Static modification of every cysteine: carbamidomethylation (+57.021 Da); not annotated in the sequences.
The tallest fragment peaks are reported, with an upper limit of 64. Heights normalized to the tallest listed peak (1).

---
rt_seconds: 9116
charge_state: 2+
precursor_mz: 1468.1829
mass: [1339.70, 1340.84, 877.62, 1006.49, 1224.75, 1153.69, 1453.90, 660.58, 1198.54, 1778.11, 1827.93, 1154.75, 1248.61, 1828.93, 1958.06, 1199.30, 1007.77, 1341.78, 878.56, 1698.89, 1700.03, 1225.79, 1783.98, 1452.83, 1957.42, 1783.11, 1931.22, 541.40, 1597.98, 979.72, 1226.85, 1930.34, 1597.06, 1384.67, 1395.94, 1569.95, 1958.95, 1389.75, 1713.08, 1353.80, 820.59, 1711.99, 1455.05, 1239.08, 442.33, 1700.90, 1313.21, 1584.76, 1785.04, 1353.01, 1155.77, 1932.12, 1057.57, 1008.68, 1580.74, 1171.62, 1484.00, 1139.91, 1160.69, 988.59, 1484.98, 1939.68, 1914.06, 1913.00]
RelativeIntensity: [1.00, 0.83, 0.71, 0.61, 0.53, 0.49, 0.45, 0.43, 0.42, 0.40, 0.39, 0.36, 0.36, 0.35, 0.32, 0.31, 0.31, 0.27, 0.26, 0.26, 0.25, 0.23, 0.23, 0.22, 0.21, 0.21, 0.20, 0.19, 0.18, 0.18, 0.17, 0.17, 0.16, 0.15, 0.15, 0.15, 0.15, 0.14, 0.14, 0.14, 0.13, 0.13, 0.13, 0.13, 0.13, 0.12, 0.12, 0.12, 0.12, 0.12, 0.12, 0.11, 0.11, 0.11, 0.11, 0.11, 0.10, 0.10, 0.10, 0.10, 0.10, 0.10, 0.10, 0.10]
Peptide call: no reliable match

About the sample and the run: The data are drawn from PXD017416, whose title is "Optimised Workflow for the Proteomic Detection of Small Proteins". Source organism: Bacillus subtilis subsp. subtilis str. 168. Proteins were cut into peptides with trypsin. Fragmentation mode: CID. Fragment tolerance: 0.5 m/z.